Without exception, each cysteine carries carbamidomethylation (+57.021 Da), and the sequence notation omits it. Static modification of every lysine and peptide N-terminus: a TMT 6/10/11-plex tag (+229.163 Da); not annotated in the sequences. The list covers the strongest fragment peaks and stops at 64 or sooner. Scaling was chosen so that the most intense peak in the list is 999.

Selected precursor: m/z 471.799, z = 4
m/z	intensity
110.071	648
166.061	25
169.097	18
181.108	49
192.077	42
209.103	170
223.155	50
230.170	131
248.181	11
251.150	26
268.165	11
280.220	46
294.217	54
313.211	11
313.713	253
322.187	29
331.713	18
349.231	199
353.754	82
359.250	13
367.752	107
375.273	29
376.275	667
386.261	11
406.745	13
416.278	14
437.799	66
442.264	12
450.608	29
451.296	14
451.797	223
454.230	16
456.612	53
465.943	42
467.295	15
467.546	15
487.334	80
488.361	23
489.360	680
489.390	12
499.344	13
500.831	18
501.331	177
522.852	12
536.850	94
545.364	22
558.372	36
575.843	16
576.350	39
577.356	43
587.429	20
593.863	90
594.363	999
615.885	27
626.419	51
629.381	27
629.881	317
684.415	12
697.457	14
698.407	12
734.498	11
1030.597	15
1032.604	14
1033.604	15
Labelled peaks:
b7^2 594.36
y2 489.36
y1 376.28
imm(H) 110.07
b8^2 629.88
y3^2 313.71
b4^2 451.80
y4^2 349.23
b5^2 501.33
internal AH 209.10
tag ion 230.17
b2^2 367.75
b6^2 536.85
b1^2 294.22
y3 626.42
internal HI-CO 223.16
internal AH-CO 181.11
b9^3 465.94
internal AHI 322.19
internal HI 251.15
b1 587.43
internal PA 169.10
y9^2 575.84
internal PAVAD 454.23
p-H2O^4 467.30
p-H2O^4+i 467.55
y4 697.46
b3^2 416.28
y1-NH3 359.25
y5^2 406.75
b9^2 698.41
y6^2 442.26
b2 734.50
internal PAV 268.17
Sequences that fit:
#1 KFPAVADAHIK - 0.99
Mods: only the fixed ones
Calculated monoisotopic mass: 1883.1601 Da
Cleavages seen: 10 of 10
Species: Chaetomium thermophilum
Precursor neutral mass: 1883.167 Da
Order taken from the database: none

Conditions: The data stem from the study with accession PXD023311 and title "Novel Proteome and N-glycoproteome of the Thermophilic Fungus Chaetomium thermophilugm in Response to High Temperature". Origin (species): Thermochaetoides thermophila. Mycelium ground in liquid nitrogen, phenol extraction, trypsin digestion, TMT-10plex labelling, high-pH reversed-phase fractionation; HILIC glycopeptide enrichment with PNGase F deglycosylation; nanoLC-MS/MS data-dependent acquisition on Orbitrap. Conditions of this sample: strain: CGMCC 3.17990; material: mycelium; medium: CCM medium; time: 3 days growth; temperature: 30, 50 and 55 °C mixed in one TMT set; fraction: 2. Digestion protease: trypsin. Peptides were fragmented with HCD and the spectra were recorded on Q Exactive Plus.